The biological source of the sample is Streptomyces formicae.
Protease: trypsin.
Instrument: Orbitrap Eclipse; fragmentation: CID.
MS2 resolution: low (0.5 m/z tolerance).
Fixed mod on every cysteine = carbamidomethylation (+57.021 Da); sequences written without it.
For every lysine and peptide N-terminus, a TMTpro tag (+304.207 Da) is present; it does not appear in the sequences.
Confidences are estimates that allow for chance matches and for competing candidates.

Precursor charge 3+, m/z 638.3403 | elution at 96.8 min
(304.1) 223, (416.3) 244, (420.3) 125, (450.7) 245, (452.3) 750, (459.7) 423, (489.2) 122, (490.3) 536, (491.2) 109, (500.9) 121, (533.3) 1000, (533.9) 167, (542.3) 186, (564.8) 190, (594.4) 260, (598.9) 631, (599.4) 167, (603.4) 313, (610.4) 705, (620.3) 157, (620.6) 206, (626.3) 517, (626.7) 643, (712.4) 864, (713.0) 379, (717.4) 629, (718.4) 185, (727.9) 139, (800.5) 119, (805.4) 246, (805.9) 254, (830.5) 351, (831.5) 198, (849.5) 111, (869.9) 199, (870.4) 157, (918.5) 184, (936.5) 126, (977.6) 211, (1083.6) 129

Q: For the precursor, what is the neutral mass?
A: The neutral mass is 1911.999 Da, from (m/z − 1.00728) × 3.

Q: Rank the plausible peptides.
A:
* LAGDSTSFLNLWER (confidence 0.99)

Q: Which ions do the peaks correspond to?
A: 304.1 = y2, 459.7 = b7-H2O²⁺, 489.2 = y7²⁺ or b2, 490.3 = y3, 491.2 = y3 13C, 542.3 = b8²⁺, 598.9 = b9²⁺, 603.4 = y4, 626.7 = y10²⁺, 712.4 = b11²⁺, 713.0 = y12²⁺, 717.4 = y5, 718.4 = y5 13C, 805.4 = b12²⁺, 830.5 = y6, 849.5 = b6, 869.9 = b13²⁺, 918.5 = b7-H2O, 936.5 = b7, 977.6 = y7, 1083.6 = b8